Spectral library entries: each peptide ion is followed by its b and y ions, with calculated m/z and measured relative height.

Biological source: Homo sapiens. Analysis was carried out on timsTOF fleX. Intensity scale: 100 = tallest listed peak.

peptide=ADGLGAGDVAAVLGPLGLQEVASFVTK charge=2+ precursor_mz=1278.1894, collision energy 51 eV
827.39	14	b10
898.43	14	b11
997.49	62	b12
1008.54	32	y9
1110.58	20	b13
1178.64	100	y11

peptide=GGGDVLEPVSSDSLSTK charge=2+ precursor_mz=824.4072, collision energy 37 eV
725.35	20	b8
737.37	23	y7
824.40	29	y8
824.41	22	b9
911.45	28	b10
923.47	37	y9
998.48	8	b11
1020.52	100	y10
1149.56	26	y11

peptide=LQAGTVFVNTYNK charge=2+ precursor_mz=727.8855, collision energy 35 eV
816.46	12	b8
885.45	19	y7
930.50	18	b9
984.51	100	y8
1031.55	14	b10
1085.56	37	y9
1142.58	18	y10
1213.62	20	y11

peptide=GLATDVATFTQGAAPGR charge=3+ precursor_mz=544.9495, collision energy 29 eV
656.35	44	y7
788.41	71	y16++
904.46	100	y9
977.49	22	b10
1005.51	54	y10
1076.55	97	y11
1162.57	97	b12
1175.62	44	y12

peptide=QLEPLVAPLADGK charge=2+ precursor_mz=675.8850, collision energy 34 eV
671.37	24	y7
883.52	28	y9
980.58	100	y10
1109.62	82	y11
1204.66	57	b12

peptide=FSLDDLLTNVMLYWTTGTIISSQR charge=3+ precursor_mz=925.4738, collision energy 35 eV
578.25	100	b5
804.41	28	b7
804.46	30	y7
861.48	59	y8
905.46	47	b8
962.53	53	y9
986.00	42	y17++
1019.50	15	b9
1042.55	54	y18++
1063.57	47	y10
1156.60	44	y20++
1249.65	43	y11

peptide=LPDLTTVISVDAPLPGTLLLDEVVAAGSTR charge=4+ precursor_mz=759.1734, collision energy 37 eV
853.50	39	b8
856.48	84	y17++
905.01	19	y18++
940.53	42	b9
998.04	63	y20++
1004.50	100	y10
1039.60	44	b10
1117.58	23	y11
1154.63	73	b11
1225.67	45	b12

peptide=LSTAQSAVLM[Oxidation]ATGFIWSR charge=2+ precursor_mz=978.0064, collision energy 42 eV
866.45	100	y7
871.49	89	b9
937.49	88	y8
1084.52	62	y9
1089.56	43	b11

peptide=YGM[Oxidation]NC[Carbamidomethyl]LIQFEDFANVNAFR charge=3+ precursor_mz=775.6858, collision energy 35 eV
755.29	42	b6
868.37	37	b7
922.44	14	y15++
938.48	99	y8
996.43	100	b8
1053.51	73	y9